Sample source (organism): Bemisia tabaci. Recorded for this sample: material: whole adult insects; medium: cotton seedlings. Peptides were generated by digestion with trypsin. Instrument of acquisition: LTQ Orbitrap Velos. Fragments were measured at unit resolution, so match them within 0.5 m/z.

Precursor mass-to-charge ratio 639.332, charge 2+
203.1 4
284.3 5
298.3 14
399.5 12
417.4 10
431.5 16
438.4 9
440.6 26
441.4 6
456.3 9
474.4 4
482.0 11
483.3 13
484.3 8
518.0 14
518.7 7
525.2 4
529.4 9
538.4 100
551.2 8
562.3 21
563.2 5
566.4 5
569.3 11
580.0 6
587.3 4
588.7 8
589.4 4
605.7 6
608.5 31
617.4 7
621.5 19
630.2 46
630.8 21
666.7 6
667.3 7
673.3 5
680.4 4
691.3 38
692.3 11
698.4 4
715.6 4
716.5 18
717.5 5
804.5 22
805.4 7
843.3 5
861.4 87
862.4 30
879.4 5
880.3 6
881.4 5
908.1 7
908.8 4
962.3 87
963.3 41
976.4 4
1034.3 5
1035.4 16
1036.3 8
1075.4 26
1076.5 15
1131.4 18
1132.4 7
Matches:
#1 TTITGIEMFHK (confidence 99%)
Chemical formula: C57H92N14O17S | Calculated mass: 1276.6486 Da | Intensity explained: 70% | Bonds covered: 8 of 10 | Source protein: Elongation factor Tu (BEMITA_LOCUS9145, A0A9P0F3I3) | Residues: 307-317
Peaks accounted for: b2 at 203.1, y2 at 284.3, b3-H2O at 298.3, b4 at 417.4, y7++ or y3 at 431.5, b5-H2O at 456.3, b5 at 474.4, y8++ at 482.0, y9-H2O++ at 529.4, y9++ at 538.4, y4 at 562.3, y4 13C at 563.2, b6-H2O at 569.3, b6 at 587.3, prec-H2O++ at 630.2, y5-H2O at 673.3, y5 at 691.3, y5 13C at 692.3, b7-H2O at 698.4, b7 at 716.5, b7 13C at 717.5, y6 at 804.5, y6 13C at 805.4, y7-H2O at 843.3, y7 at 861.4, y7 13C at 862.4, y8 at 962.3, y8 13C at 963.3, b9-H2O at 976.4, y9 at 1075.4, y9 13C at 1076.5, b10 at 1131.4, b10 13C at 1132.4